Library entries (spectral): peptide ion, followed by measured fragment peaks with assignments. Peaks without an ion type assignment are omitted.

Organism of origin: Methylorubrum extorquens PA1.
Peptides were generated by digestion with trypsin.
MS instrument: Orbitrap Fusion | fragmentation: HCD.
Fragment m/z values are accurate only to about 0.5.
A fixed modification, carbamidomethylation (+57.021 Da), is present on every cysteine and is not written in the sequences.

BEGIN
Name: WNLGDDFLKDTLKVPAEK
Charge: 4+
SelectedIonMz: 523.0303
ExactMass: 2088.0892
M/Z	rel. int.	Annotation
120.16	221	imm. F
129.13	808	y1-H2O
147.12	224	y1
159.07	873	imm. W
222.75	226	y4++
276.19	163	y2
284.08	345	b2-NH3
301.05	230	b2
336.27	143	y6++
347.17	108	y3
444.24	999	y4
445.26	354	y4 isotope
543.42	300	y5
544.36	136	y5 isotope
559.57	711	y15+++
564.91	342	y10++
597.32	694	y16+++
621.64	286	y11++
635.23	320	y17+++
671.42	234	y6
695.13	185	y12++
752.49	179	y13++
838.80	870	y15++
END
Posterior probability: 99%